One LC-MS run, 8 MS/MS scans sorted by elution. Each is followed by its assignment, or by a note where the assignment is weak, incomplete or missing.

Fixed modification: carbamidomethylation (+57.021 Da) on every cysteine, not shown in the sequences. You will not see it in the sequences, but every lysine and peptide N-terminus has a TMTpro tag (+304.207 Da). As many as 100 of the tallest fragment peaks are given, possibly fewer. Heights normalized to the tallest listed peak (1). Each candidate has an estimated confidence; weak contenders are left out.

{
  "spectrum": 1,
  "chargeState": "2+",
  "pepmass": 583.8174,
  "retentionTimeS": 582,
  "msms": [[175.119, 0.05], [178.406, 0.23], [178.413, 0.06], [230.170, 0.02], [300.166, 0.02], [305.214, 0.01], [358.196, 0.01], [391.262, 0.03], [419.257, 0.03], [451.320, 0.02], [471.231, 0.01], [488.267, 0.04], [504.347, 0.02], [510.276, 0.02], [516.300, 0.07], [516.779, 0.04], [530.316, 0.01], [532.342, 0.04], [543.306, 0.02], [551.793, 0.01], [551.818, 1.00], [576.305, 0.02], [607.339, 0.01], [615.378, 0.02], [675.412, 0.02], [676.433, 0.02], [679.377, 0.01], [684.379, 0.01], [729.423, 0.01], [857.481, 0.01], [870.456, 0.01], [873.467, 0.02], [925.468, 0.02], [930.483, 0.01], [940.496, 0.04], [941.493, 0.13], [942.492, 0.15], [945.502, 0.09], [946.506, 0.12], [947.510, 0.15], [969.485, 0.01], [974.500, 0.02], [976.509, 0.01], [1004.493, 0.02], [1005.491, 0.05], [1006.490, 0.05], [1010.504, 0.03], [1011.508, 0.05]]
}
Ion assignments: 175.119 is y_1; 305.214 is intact tag; 391.262 is a_1; 419.257 is b_1; 471.231 is y_4-NH3; 504.347 is a_2; 532.342 is b_2; 551.818 is parent-CH4SO 2+; 615.378 is b_3-CH4SO; 679.377 is b_3; 684.379 is y_6-CH4SO; 729.423 is b_4-CH4SO; 857.481 is b_5-CH4SO; 974.500 is b_6-H2O
Candidate peptides:
#1 NLM[Oxidation]NQAR: 0.30
Measured neutral mass: 1165.620 Da

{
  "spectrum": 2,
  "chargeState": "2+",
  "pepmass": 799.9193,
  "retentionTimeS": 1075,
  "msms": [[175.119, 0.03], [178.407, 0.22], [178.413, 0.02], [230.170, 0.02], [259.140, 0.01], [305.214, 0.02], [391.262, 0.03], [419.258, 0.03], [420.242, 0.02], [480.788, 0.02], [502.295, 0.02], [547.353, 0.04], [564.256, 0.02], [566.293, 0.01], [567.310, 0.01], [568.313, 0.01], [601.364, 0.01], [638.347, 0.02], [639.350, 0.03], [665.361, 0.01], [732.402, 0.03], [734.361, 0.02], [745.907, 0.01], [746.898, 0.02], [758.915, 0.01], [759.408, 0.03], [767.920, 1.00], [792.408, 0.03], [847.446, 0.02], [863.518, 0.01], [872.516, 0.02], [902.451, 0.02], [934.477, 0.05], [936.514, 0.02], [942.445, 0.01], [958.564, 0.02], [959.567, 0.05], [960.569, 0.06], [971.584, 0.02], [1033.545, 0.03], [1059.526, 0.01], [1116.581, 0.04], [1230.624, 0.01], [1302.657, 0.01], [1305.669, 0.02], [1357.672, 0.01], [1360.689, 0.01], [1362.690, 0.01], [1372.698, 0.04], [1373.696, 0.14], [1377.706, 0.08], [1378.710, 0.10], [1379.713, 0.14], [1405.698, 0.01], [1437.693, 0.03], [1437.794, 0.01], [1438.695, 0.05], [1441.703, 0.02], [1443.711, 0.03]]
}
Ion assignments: 175.119 is y_1; 259.140 is y_2-NH3; 305.214 is intact tag; 391.262 is a_1; 419.258 is b_1; 502.295 is b_2-CH4SO; 564.256 is y_5; 566.293 is b_2; 601.364 is b_3-CH4SO; 665.361 is b_3; 734.361 is y_7; 767.920 is parent-CH4SO 2+; 847.446 is y_8; 872.516 is b_6-CH4SO; 934.477 is y_9; 936.514 is b_6; 971.584 is b_7-CH4SO; 1033.545 is y_10; 1116.581 is y_11-CH4SO; 1305.669 is b_10-H2O
Candidate peptides:
#1 NM[Oxidation]VSIAVGCATR: 0.90
Modifications: oxidation on M2
Chemical formula: C59[13C]7H116N18[15N]2O21S2
Source protein: Transketolase (TKT, P29401)
Measured neutral mass: 1597.824 Da

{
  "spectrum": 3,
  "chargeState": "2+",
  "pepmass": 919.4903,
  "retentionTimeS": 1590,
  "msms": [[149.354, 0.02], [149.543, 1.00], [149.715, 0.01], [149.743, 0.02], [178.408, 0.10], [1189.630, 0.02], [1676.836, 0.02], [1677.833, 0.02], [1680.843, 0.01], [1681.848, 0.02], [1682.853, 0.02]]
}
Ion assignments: 1189.630 is y_11
Candidate peptides:
#1 TGADTTAAGPLFQQR: 0.60
Measured neutral mass: 1836.966 Da

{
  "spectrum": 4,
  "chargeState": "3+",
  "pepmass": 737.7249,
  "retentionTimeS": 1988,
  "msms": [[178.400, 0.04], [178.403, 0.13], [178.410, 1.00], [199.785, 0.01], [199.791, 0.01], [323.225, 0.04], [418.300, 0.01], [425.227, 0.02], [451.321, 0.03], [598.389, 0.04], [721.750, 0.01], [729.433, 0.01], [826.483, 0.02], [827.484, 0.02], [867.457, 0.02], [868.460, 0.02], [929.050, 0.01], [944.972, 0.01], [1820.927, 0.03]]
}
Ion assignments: 451.321 is y_1; 598.389 is y_2; 729.433 is y_3; 826.483 is y_4; 827.484 is y_4 13C; 867.457 is b_5; 868.460 is b_5 13C
Candidate peptides:
#1 VQM[Oxidation]TSPSSTGSPMFK via the M+2 peak: 0.90
Modifications: oxidation on M3
Chemical formula: C83[13C]14H159N19[15N]4O30S2
Source protein: Nuclear pore complex protein Nup153 (NUP153, P49790)
Measured neutral mass: 2210.153 Da (M+2 peak)

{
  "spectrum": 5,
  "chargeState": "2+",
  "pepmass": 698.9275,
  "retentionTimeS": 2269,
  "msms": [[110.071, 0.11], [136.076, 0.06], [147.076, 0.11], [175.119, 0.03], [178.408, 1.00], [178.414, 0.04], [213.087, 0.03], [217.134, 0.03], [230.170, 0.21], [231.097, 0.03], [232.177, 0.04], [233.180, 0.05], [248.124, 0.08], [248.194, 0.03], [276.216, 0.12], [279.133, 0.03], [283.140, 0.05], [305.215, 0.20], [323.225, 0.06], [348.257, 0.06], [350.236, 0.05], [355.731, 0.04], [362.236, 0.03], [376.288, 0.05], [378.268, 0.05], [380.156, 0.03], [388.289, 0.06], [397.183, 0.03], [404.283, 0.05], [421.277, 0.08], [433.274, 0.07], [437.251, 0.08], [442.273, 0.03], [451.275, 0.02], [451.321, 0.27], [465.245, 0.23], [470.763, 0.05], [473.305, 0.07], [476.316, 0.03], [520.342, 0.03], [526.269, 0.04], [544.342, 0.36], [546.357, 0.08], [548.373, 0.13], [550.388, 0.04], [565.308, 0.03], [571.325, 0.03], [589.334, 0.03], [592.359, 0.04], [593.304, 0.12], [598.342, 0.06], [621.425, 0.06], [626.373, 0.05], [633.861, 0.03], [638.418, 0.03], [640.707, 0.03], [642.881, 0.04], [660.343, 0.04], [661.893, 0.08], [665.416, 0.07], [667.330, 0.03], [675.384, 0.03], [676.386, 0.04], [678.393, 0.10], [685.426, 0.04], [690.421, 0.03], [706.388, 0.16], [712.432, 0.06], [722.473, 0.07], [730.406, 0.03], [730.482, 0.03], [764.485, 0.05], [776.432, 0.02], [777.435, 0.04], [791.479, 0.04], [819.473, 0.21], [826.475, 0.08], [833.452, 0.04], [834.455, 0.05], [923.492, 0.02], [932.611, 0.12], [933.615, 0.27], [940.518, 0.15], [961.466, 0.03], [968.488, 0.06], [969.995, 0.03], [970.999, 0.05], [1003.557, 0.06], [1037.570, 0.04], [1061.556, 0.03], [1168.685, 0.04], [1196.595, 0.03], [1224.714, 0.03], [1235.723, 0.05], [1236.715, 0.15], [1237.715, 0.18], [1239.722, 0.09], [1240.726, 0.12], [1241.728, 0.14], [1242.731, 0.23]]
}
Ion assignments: 305.215 is intact tag; 437.251 is a_1; 451.321 is y_1; 465.245 is b_1; 621.425 is y_3; 675.384 is b_3; 690.421 is parent-NH3 2+; 722.473 is y_4; 776.432 is b_4; 833.452 is b_5; 932.611 is y_6
Candidate peptides:
#1 CPLTGLK: 0.40
Measured neutral mass: 1395.840 Da

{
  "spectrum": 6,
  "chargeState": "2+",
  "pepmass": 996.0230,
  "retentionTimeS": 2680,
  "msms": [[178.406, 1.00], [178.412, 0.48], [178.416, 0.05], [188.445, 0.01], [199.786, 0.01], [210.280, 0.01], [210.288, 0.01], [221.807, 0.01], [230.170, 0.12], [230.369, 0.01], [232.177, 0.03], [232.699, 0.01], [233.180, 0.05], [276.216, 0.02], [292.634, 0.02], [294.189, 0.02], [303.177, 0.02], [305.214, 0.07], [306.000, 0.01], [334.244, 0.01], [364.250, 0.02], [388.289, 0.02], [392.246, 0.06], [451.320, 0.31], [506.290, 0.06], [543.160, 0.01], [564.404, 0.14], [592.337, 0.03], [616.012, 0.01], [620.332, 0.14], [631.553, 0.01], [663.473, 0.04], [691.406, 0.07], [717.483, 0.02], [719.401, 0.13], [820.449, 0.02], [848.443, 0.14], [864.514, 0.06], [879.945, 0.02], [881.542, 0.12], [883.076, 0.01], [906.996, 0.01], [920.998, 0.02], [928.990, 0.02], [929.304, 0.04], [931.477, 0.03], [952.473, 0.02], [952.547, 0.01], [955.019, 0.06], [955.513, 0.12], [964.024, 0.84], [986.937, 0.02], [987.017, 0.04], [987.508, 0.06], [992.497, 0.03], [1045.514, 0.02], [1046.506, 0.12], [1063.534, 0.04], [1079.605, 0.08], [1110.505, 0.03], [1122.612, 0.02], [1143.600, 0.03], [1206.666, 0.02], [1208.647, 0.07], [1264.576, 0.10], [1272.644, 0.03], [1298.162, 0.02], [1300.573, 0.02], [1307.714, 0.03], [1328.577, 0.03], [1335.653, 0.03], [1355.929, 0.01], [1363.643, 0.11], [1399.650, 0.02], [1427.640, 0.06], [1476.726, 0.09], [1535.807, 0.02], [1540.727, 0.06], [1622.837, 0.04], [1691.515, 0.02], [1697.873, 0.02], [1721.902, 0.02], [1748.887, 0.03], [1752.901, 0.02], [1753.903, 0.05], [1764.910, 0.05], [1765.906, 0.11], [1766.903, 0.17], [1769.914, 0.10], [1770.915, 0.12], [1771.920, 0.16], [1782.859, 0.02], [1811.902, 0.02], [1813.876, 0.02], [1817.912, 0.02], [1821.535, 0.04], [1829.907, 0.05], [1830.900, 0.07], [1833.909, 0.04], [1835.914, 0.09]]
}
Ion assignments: 305.214 is intact tag; 364.250 is a_1; 392.246 is b_1; 451.320 is y_1; 506.290 is b_2; 564.404 is y_2; 592.337 is a_3; 620.332 is b_3; 663.473 is y_3; 691.406 is a_4; 719.401 is b_4; 820.449 is a_5; 848.443 is b_5; 864.514 is y_4-NH3; 881.542 is y_4; 931.477 is b_6-CH4SO; 964.024 is parent-CH4SO 2+; 987.017 is parent-H2O 2+; 987.508 is parent-NH3 2+; 1046.506 is b_7-CH4SO; 1079.605 is y_6-CH4SO; 1110.505 is b_7; 1143.600 is y_6; 1208.647 is y_7-CH4SO; 1264.576 is b_8-CH4SO; 1272.644 is y_7; 1300.573 is a_8; 1307.714 is y_8-CH4SO; 1328.577 is b_8; 1363.643 is b_9-CH4SO; 1399.650 is a_9; 1427.640 is b_9; 1476.726 is b_10-CH4SO; 1535.807 is y_10-CH4SO; 1540.727 is b_10
Candidate peptides:
#1 SNNVEM[Oxidation]DW[Dioxidation]VLK: 0.90
Modifications: oxidation on M6 and dioxidation on W8
Chemical formula: C74[13C]14H141N17[15N]4O28S
Source protein: Heterogeneous nuclear ribonucleoprotein H (HNRNPH1, P31943)
Measured neutral mass: 1990.031 Da

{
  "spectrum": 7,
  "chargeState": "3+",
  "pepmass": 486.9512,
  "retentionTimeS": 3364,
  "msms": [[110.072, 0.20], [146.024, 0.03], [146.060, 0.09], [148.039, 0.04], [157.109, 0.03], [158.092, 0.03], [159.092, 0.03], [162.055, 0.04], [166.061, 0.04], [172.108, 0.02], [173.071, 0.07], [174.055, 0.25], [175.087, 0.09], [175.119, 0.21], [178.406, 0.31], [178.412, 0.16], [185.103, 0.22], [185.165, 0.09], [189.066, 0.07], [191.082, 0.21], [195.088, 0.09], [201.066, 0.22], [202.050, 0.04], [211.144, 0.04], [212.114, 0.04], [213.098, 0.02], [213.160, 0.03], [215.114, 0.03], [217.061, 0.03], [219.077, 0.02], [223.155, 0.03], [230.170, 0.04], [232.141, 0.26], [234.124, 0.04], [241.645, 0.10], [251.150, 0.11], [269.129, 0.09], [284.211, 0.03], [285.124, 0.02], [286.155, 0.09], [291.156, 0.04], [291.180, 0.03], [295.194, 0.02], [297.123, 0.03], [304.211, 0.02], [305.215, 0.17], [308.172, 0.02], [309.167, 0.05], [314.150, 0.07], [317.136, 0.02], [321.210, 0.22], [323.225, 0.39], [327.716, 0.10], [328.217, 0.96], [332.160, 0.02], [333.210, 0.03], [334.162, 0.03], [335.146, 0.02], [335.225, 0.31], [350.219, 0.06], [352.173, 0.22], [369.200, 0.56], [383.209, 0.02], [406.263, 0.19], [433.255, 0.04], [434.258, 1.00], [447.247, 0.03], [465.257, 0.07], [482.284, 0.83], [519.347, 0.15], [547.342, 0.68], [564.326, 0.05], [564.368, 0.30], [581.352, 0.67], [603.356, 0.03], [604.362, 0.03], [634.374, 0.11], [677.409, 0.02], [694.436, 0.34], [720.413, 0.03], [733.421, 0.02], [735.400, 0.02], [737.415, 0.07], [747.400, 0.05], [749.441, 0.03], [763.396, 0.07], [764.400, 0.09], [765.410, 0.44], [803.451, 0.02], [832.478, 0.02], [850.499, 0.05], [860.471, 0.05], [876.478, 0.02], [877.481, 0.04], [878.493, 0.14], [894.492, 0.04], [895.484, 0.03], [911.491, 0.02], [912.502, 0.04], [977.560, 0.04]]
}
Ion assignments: 110.072 is immonium H; 157.109 is y_1-H2O; 158.092 is y_1-NH3; 159.092 is immonium W; 175.119 is y_1; 185.103 is y_3 2+; 185.165 is internal LV-CO; 195.088 is internal HG; 213.160 is internal LV; 215.114 is y_2-NH3; 223.155 is internal IH-CO; 232.141 is y_2; 241.645 is y_4 2+; 251.150 is internal IH; 291.180 is y_5 2+; 305.215 is intact tag; 308.172 is internal IHG; 332.160 is internal LW[Dioxidation]; 350.219 is internal VIH; 352.173 is y_3-NH3; 369.200 is y_3; 406.263 is a_1; 434.258 is b_1; 465.257 is y_4-NH3; 482.284 is y_4; 519.347 is a_2; 547.342 is b_2; 564.326 is y_5-NH3; 581.352 is y_5; 677.409 is y_6-NH3; 694.436 is y_6; 737.415 is a_3; 747.400 is b_3-H2O; 765.410 is b_3; 850.499 is a_4; 878.493 is b_4; 895.484 is y_7-NH3; 912.502 is y_7; 977.560 is b_5
Candidate peptides:
#1 ELW[Dioxidation]LVIHGR: 0.90
Modifications: dioxidation on W3
Chemical formula: C61[13C]7H108N16[15N]2O17
Source protein: Cytochrome b5 type B (CYB5B, O43169)
Measured neutral mass: 1457.832 Da

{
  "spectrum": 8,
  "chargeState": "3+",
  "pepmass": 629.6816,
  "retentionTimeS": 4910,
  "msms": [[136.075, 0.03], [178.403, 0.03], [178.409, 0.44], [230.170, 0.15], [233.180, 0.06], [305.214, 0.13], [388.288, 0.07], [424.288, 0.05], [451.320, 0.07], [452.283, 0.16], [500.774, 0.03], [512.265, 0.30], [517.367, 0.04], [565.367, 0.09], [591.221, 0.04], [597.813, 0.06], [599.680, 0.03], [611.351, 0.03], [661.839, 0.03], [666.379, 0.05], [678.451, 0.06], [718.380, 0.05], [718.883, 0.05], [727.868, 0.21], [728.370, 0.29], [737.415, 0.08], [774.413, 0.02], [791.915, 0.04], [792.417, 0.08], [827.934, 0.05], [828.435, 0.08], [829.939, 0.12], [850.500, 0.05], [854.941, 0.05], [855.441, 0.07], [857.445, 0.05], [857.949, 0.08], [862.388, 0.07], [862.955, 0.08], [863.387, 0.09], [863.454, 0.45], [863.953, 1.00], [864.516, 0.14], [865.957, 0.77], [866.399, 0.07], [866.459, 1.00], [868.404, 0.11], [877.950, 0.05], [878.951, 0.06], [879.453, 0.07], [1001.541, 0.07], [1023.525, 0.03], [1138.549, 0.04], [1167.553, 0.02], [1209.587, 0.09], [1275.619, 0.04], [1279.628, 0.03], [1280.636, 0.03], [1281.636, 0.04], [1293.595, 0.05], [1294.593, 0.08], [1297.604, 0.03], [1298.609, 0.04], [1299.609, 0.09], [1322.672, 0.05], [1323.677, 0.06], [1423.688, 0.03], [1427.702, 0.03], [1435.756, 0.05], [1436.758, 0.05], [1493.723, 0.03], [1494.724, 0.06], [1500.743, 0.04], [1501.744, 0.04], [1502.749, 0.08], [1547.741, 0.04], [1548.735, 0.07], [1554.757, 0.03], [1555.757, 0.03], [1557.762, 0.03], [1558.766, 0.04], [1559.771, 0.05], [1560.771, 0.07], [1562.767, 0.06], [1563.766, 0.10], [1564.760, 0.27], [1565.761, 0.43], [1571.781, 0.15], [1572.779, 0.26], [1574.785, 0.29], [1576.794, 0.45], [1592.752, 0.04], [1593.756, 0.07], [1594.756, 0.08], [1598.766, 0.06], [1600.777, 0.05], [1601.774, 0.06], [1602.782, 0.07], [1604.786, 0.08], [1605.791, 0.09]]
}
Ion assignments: -
Candidate peptides: no reliable match
Measured neutral mass: 1886.023 Da

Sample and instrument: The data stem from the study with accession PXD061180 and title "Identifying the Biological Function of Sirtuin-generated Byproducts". Species of origin: Homo sapiens. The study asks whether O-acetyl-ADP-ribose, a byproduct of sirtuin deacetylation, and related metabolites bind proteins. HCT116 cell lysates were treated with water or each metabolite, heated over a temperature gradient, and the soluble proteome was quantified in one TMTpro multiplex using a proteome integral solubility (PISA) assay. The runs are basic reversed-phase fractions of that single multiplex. Sample details: strain: HCT116; material: cell lysate; extract: soluble fraction after 48-58 °C heat gradient; multiplexed treatments: water control, O-acetyl-ADP-ribose, ADP-ribose, nicotinamide, NAD, AMP (1 mM each). For digestion, trypsin was used. The fragmentation method was HCD, and the measurements were made on Orbitrap Fusion Lumos.